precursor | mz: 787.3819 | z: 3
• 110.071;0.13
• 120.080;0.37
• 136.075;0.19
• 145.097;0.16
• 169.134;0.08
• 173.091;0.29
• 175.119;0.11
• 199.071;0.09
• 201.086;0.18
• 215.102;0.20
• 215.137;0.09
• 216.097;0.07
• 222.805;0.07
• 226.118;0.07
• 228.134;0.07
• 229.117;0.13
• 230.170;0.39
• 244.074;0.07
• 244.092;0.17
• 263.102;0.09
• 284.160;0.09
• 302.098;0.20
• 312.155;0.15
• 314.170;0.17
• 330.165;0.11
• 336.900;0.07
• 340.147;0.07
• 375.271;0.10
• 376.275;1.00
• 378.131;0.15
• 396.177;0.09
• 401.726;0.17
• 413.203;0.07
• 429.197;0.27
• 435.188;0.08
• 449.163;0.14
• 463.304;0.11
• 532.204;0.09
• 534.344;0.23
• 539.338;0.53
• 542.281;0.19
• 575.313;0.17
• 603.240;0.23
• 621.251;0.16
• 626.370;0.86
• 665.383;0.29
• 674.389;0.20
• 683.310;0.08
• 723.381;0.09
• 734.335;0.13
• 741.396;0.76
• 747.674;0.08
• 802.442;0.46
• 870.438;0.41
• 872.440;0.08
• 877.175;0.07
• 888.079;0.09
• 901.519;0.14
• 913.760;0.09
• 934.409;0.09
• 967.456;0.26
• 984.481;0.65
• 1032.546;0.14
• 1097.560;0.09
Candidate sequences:
* TAFDDAIAELDTLNEDSYK[+229.1629]	99%
PTMs: a TMT 6/10/11-plex tag on K19
Intensity explained: 69%
Bonds covered: 12 of 18
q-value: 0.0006
From protein: 14-3-3 domain-containing protein (YWHAG, A0ABI7WEA2)
Organism: Felis catus
Neutral mass: 2359.124 Da
Fragment assignments:
ion	m/z
Imm-F	120.080
Imm-Y	136.075
a2	145.097
b2	173.091
AE internal	201.086
TL internal	215.137
NE-CO internal	216.097
LN internal	228.134
LD internal	229.117
tag ion	230.170
NE internal	244.092
FD internal	263.102
DDA internal	302.098
LDT-H2O internal	312.155
IAE internal	314.170
LDT internal	330.165
y1	376.275
FDD internal	378.131
AELD internal	429.197
b4	435.188
AFDD internal	449.163
b5-H2O	532.204
y2	539.338
b6-H2O	603.240
b6	621.251
y3	626.370
y4-H2O	723.381
b7	734.335
y4	741.396
y5	870.438
b9	934.409
y6-NH3	967.456
y6	984.481
y7	1097.560

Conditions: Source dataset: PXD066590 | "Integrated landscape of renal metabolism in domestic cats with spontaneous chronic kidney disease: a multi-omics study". The sample under study is from Felis catus. Conditions of this sample: material: kidney cortex. Proteins were proteolysed with trypsin. The spectra were recorded on Orbitrap Fusion Lumos.